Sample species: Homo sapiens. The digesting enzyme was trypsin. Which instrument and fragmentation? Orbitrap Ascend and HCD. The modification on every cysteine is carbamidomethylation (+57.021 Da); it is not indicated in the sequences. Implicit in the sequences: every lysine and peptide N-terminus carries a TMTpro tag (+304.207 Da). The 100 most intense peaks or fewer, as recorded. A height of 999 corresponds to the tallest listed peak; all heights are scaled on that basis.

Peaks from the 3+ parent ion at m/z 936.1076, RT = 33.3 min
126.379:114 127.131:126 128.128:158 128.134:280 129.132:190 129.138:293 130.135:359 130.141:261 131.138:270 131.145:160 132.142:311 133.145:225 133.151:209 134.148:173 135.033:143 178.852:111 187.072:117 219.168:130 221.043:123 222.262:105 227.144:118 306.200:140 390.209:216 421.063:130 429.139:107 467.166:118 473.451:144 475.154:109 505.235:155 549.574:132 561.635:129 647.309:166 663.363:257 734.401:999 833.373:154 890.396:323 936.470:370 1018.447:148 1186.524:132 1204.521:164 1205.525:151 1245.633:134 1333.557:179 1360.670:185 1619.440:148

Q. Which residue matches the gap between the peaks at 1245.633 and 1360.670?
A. The residue mass of aspartate (D) is 115.027, which matches the gap of 115.037.

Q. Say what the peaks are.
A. y3+ +SQR (390.209) | y4+ +D (505.235) | y6+ +AA (647.309) | y8+ +GE (833.373) | y9+ +G (890.396) | y10+ +Q (1018.447) | y12+ +AD (1204.521) | y13+ +E (1333.557) | b3+ +EQT (663.363) | b4+ +A (734.401) | b10+ (1245.633) | b11+ +D (1360.670) | AD internal (187.072) | tag reporter (127.131) | tag reporter (128.128) | tag reporter (128.134) | tag reporter (129.132) | tag reporter (129.138) | tag reporter (130.135) | tag reporter (130.141) | tag reporter (131.138) | tag reporter (131.145) | tag reporter (132.142) | tag reporter (133.145) | tag reporter (133.151) | tag reporter (134.148) | y12+ isotope (1205.525)

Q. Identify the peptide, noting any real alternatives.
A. EQTAPTGQGADIEADQGGEAADSQR, 99%

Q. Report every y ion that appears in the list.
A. y3, y4, y6, y8, y9, y10, y12 and y13.

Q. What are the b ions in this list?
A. b3, b4, b10 and b11.